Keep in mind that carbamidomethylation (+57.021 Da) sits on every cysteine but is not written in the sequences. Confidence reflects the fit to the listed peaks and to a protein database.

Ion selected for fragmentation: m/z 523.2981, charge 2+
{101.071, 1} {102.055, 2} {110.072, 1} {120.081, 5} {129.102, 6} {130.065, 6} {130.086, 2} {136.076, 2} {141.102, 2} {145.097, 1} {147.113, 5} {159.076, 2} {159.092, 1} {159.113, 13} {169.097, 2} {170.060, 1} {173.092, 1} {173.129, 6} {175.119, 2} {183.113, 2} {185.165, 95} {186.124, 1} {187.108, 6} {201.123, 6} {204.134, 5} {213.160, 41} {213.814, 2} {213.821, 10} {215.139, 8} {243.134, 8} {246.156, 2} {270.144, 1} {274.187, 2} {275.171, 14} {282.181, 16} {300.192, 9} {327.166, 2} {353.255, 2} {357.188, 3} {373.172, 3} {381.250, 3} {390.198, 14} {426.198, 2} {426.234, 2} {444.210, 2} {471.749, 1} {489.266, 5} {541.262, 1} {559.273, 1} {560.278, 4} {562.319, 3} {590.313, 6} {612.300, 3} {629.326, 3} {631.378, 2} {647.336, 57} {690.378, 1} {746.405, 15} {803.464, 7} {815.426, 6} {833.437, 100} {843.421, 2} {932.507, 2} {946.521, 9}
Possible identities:
- VLSVGTVDAGK, probability 99%
Formula: C45H80N12O16 | Calculated monoisotopic mass: 1044.5815 Da | Error: +0.1 ppm | Cleavages seen: 10 of 10 | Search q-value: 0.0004
Matched peaks: 129.102 y1-18; 130.086 y1-17; 147.113 y1; 159.076 internal GT; 173.129 internal LS-28; 183.113 internal LS-18; 185.165 a2; 186.124 y2-18; 187.108 y2-17; 201.123 internal LS; 204.134 y2; 213.160 b2; 275.171 y3; 282.181 b3-18; 300.192 b3; 373.172 y4-17; 381.250 b4-18; 390.198 y4; 489.266 y5; 590.313 y6; 629.326 y7-18; 647.336 y7; 746.405 y8; 815.426 y9-18; 833.437 y9; 946.521 y10

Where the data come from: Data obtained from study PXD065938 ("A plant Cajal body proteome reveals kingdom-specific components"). The sample was sourced from Nicotiana benthamiana. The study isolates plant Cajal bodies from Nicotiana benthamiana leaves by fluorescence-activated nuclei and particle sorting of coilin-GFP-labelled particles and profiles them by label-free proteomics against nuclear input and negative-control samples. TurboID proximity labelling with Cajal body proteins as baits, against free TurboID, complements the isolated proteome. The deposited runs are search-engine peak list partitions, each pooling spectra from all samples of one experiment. Recorded for this sample: material: leaf; extract: streptavidin-enriched biotinylated proteins; treatment: biotin labelling; method: Q Exactive HF, top7; pooled peak list. The peptides come from proteins digested with trypsin. Fragments with a clear isotope pattern were recalculated as singly charged ions.